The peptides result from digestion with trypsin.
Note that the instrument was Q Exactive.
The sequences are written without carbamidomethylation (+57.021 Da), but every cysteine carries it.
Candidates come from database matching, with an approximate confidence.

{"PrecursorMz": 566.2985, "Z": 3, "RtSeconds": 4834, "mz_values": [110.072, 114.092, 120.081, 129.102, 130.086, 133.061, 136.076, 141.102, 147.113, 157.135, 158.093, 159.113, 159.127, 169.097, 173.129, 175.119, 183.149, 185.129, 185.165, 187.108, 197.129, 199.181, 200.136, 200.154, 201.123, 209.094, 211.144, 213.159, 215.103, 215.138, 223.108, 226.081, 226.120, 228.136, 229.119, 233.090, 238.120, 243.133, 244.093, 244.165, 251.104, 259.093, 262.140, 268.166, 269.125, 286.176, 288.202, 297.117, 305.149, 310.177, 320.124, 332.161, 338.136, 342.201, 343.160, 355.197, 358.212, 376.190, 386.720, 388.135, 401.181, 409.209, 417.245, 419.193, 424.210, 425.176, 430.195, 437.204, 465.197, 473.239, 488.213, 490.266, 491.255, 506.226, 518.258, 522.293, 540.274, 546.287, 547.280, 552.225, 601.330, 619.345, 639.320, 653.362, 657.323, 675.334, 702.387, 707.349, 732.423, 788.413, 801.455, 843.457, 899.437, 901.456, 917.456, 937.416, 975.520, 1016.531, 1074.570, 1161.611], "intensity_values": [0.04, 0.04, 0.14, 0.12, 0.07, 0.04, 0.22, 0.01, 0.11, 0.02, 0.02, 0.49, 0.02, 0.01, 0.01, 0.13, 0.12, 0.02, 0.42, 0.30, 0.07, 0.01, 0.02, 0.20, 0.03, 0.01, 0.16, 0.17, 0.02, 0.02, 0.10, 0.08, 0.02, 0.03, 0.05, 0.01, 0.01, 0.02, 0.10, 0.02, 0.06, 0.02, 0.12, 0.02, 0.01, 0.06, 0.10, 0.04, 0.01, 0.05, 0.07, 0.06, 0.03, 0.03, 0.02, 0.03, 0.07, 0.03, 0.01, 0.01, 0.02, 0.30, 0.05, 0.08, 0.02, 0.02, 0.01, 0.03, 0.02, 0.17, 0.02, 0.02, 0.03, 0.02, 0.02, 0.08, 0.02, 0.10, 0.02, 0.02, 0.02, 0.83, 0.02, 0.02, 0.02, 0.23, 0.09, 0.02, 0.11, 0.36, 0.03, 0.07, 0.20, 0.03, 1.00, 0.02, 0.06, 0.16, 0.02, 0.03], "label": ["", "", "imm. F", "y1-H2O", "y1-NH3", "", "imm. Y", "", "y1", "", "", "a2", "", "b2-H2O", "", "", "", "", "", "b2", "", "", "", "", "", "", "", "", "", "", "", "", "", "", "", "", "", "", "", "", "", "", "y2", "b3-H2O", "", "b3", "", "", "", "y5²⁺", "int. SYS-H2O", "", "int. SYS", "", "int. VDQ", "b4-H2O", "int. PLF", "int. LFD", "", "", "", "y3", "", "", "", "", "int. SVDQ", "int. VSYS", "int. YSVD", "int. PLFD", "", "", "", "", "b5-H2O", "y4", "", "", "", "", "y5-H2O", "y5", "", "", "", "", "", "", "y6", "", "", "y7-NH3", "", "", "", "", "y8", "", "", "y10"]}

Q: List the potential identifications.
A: SVVSYSVDQLPLFDK, probability 0.99

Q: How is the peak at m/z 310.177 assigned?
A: Ion y5²⁺ is the peak at m/z 310.177: the last 5 residues (PLFDK), charge 2+.